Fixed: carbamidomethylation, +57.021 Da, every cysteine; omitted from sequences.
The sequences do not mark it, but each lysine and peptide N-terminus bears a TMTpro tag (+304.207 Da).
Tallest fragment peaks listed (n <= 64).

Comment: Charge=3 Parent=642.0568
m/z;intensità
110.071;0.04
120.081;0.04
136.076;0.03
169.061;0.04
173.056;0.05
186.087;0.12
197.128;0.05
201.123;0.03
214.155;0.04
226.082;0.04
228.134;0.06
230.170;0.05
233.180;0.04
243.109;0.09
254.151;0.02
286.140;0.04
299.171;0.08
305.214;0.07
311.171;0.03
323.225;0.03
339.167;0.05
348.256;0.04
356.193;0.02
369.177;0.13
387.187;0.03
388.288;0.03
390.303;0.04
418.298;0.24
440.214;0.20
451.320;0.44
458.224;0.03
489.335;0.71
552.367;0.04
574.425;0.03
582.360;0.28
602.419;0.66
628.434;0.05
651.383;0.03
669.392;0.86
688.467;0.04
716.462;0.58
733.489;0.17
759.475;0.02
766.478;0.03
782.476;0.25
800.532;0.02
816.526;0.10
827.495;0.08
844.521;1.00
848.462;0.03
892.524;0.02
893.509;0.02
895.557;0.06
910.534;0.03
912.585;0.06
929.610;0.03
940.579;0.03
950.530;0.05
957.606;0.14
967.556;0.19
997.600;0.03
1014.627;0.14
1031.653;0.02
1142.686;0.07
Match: LALNQIGQISMK, high
Modified residues: only the fixed ones
Calculated monoisotopic mass: 1923.1472 Da
Intensity explained: 81%
Backbone bonds with an ion: 11 of 11
Precursor neutral mass: 1923.149 Da
Order taken from the database: none
Peak assignments:
mz,ion
844.521,b5
669.392,y3
489.335,b2
602.419,b3
716.462,b4
451.320,y1
582.360,y2
782.476,y4
418.298,b1
967.556,y6
957.606,b6
1014.627,b7
186.087,int GQ
816.526,a5
243.109,int NQ
827.495,b5-NH3
299.171,int ALN
305.214,intact tag
1142.686,b8
228.134,int LN
950.530,y6-NH3
390.303,a1
688.467,a4
940.579,b6-NH3
910.534,y5
651.383,y3-H2O
574.425,a3
997.600,b7-NH3
929.610,a6
201.123,int IS
356.193,int LNQ
892.524,y5-H2O
893.509,y5-NH3

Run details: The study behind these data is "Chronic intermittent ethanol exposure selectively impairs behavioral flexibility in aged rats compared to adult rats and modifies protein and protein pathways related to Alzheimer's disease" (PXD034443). Sample organism: Rattus norvegicus. Conditions of this sample: material: hippocampus; time: aged (70 weeks old at start); tmt mix: ethanol gavage and water gavage rats; fraction: 21. enzyme=trypsin. The mass spectrometer used for acquisition was Q Exactive HF.